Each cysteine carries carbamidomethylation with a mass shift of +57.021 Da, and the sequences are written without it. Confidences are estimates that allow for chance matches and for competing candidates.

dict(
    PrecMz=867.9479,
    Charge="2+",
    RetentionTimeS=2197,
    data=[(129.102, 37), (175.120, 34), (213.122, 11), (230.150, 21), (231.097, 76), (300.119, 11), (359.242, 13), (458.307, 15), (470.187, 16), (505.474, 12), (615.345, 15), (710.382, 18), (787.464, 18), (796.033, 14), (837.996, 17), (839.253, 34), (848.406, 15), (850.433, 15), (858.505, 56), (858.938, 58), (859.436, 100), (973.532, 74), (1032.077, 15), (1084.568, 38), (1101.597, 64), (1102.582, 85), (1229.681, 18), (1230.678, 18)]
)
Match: ETSSTKQDATVEVAIR
Chance of being right: 99%
Mods: none | Molecular formula: C71H123N21O29 | Theoretical neutral mass: 1733.8796 Da | Matched intensity: 78% | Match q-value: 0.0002 | Precursor neutral mass: 1733.881 Da
Ion assignments: 175.12 y1, 230.15 int(TK), 231.10 b2, 300.12 b3-H2O, 359.24 y3, 458.31 y4, 615.35 y11++, 787.46 y7, 858.51 y8, 858.94 prec-H2O++, 859.44 prec-NH3++, 973.53 y9, 1084.57 y10-NH3, 1101.60 y10, 1102.58 y10 M+1, 1229.68 y11, 1230.68 y11 M+1

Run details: Sample source (organism): Mycobacterium tuberculosis TBR27. Sample conditions: material: inner membrane domain fraction; medium: Middlebrook 7H9 with OADC. Digest: trypsin. Acquisition was done on Q Exactive.